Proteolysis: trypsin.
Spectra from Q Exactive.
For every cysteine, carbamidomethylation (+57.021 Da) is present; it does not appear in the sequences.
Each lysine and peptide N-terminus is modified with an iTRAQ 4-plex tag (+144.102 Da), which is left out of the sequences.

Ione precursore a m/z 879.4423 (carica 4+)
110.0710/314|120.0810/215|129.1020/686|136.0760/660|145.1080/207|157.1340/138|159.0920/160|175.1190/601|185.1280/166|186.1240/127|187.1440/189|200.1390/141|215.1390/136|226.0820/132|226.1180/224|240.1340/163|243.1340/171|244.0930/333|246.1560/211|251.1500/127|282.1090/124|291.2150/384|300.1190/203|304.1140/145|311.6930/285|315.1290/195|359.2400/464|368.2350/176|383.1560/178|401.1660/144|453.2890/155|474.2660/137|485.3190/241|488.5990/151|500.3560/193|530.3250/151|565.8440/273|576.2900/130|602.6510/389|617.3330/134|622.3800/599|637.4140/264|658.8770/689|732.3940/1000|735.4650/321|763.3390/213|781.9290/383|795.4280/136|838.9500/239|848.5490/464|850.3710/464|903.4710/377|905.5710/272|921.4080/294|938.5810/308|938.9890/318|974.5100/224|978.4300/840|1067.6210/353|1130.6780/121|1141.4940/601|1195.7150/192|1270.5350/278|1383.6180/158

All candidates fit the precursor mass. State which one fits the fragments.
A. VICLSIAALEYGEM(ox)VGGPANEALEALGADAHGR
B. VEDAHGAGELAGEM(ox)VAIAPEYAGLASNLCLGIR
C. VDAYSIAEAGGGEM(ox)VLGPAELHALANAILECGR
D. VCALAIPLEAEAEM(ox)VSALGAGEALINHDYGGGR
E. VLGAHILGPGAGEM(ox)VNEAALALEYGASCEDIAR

E

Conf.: 0.99
Matched peaks: 175.1190 -> y1, 246.1560 -> y2, 359.2400 -> y3, 474.2660 -> y4, 763.3390 -> y6, 850.3710 -> y7, 921.4080 -> y8, 978.4300 -> y9, 1141.4940 -> y10, 1270.5350 -> y11, 1383.6180 -> y12, 485.3190 -> b4, 622.3800 -> b5, 311.6930 -> b5^2+, 735.4650 -> b6, 368.2350 -> b6^2+, 848.5490 -> b7, 905.5710 -> b8, 453.2890 -> b8^2+, 530.3250 -> b10^2+, 1130.6780 -> b11, 565.8440 -> b11^2+, 658.8770 -> b13^2+, 732.3940 -> b14^2+, 781.9290 -> b15^2+, 838.9500 -> b16^2+, 903.4710 -> b17^2+, 938.9890 -> b18^2+, 974.5100 -> b19^2+, 157.1340 -> internal AL-CO, 185.1280 -> internal AL, 215.1390 -> internal LE-CO, 226.0820 -> internal NE-H2O, 226.1180 -> internal PGA, 243.1340 -> internal LE, 244.0930 -> internal NE, 251.1500 -> internal HI, 315.1290 -> internal NEA, 110.0710 -> imm. H, 136.0760 -> imm. Y, 145.1080 -> tag ion